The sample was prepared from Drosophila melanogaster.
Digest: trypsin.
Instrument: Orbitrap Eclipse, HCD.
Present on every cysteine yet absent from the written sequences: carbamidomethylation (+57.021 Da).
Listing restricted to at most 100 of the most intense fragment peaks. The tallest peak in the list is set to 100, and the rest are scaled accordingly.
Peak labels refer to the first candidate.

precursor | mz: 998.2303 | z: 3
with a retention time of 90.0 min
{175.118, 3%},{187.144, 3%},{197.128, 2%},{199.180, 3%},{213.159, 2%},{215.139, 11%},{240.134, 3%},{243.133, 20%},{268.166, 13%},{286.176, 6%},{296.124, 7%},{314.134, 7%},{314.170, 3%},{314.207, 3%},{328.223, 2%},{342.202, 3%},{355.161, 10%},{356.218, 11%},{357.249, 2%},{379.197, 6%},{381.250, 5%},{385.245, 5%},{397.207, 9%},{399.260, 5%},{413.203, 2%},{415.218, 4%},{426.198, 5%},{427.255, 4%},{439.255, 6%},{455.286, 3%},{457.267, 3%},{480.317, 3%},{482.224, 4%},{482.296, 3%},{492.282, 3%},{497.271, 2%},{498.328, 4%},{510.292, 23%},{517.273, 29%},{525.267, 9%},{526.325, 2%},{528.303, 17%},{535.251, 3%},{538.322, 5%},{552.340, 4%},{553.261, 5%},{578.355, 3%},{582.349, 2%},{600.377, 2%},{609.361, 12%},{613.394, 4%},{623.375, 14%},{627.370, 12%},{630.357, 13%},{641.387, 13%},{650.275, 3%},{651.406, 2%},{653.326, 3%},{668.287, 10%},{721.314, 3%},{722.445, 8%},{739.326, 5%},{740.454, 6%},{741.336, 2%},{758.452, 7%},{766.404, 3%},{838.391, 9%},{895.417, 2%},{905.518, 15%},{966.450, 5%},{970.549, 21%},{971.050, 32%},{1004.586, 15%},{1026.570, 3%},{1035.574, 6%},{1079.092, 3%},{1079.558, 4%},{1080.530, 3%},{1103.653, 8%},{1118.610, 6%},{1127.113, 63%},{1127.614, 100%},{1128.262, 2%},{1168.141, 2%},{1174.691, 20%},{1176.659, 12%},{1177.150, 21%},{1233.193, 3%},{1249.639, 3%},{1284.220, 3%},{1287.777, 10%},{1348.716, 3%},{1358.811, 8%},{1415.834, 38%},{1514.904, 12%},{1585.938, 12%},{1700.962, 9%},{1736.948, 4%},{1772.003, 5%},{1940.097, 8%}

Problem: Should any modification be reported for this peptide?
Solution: No.

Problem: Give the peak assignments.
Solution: 175.118 = y1 +R, 517.273 = y5, 630.357 = y6 +L, 758.452 = y7 +K, 905.518 = y8 +F, 1004.586 = y9 +V, 1103.653 = y10 +V, 1174.691 = y11 +A, 1287.777 = y12 +I, 1358.811 = y13 +A, 1415.834 = y14 +G, 1514.904 = y15 +V, 1585.938 = y16 +A, 1700.962 = y17 +D, 1772.003 = y18 +A, 1940.097 = y20 +PA, 970.549 = y20^2, 1127.113 = y23^2 +PSE, 1176.659 = y24^2 +V, 1233.193 = y25^2 +L, 243.133 = b2 +IE, 356.218 = b3 +L, 427.255 = b4 +A, 528.303 = b5 +T, 641.387 = b6 +L, 740.454 = b7 +V, 1118.610 = y23-17^2, 1168.141 = y24-17^2, 510.292 = b5-18, 623.375 = b6-18, 722.445 = b7-18, 1035.574 = b10-18, 215.139 = a2, 328.223 = a3, 399.260 = a4, 613.394 = a6, 197.128 = internal VP, 213.159 = internal LV, 240.134 = internal PAA, 268.166 = internal LAT-18, 286.176 = internal LAT, 296.124 = internal PSE-18, 314.134 = internal PSE, 314.170 = internal ELA, 314.207 = internal TLV, 355.161 = internal PAAD, 385.245 = internal ATLV, 413.203 = internal VPSE, 415.218 = internal ELAT, 426.198 = internal PAADA, 482.224 = internal PSEPA, 525.267 = internal PAADAV, 553.261 = internal PSEPAA, 971.050 = y20^2 13C, 1127.614 = y23^2 13C

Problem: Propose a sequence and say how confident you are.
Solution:
#1 IELATLVPSEPAADAVGAIAVVFKLPSGTR (confidence 99%)